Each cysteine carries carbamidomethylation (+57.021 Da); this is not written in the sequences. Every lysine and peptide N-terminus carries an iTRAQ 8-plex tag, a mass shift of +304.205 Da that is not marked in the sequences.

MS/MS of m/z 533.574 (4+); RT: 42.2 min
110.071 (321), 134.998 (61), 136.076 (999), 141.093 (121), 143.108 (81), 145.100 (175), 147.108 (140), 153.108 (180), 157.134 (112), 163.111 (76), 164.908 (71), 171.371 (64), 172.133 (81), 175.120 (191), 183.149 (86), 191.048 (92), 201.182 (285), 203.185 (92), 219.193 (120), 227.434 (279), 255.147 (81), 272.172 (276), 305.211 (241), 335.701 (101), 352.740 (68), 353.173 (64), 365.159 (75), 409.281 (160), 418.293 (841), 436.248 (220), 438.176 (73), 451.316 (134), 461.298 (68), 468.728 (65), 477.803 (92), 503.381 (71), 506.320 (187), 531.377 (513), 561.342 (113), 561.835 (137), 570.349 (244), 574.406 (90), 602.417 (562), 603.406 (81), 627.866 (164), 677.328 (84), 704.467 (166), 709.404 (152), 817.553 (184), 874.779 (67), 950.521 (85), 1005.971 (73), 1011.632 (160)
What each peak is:
175.12  y1
272.17  y2
704.47  y3
352.74  y3(2+)
817.55  y4
409.28  y4(2+)
477.80  y5(2+)
1011.63  y6
506.32  y6(2+)
570.35  y7(2+)
418.29  b1
531.38  b2
602.42  b3
255.15  y2-NH3
561.84  y7-NH3(2+)
503.38  a2
110.07  H immonium
136.08  Y immonium
305.21  whole tag
Putative peptide: LLALYNQGHIKPR, 0.99
Modified residues: only the fixed ones
Theoretical neutral mass: 2130.2887 Da
Cleavages seen: 10 of 12
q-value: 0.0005
Species: Capra hircus
Order taken from the database: L4-N6

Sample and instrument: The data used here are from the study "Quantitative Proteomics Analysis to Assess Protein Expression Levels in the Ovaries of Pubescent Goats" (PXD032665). The biological material was derived from Capra hircus. The sample: strain: Anhui white goat; material: ovary; itraq mix: prepubertal and pubertal ovaries. enzyme=trypsin. Instrument = Q Exactive HF.